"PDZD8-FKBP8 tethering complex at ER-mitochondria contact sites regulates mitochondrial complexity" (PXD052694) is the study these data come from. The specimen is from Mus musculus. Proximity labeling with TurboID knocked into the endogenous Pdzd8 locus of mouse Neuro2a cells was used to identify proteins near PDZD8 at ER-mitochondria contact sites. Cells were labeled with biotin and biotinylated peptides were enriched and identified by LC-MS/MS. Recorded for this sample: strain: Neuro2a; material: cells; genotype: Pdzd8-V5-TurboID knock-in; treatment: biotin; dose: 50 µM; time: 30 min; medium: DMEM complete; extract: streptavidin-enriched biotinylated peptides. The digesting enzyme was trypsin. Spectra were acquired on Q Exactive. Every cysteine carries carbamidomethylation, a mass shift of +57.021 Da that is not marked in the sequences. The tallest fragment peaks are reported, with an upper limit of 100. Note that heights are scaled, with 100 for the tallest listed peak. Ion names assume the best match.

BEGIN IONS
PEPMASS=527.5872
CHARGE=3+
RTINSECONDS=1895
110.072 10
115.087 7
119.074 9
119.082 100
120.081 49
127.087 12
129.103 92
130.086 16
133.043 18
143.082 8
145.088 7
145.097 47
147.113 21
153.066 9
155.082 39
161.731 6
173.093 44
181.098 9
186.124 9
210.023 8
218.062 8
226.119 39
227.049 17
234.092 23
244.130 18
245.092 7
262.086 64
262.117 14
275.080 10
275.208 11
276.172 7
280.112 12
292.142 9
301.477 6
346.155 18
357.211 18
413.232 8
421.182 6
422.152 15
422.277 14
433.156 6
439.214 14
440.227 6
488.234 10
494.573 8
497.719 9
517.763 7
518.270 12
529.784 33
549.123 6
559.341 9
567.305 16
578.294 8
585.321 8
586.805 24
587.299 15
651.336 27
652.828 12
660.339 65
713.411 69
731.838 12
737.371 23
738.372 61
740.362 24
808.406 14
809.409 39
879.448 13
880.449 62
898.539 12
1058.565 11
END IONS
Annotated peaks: 147.113 = y1, 275.208 = y2, 422.277 = y3, 559.341 = y4, 713.411 = y6, 357.211 = y6^2+, 1058.565 = y9, 529.784 = y9^2+, 586.805 = y10^2+, 660.339 = y11^2+, 740.362 = y12^2+, 262.086 = b2, 129.103 = y1-H2O, 130.086 = y1-NH3, 578.294 = y10-NH3^2+, 731.838 = y12-NH3^2+, 234.092 = a2, 292.142 = internal PGH, 346.155 = internal CGK, 413.232 = internal HFK, 422.152 = internal CFN, 567.305 = internal PGHFK, 110.072 = H immonium, 120.081 = F immonium, 133.043 = C(cam) immonium
Suggested sequence: TCFNCGKPGHFKK
Estimated probability: 0.99
PTMs: only the fixed ones
Error: +0.6 ppm
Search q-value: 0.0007
Taxon: Mus musculus
Measured neutral mass: 1579.740 Da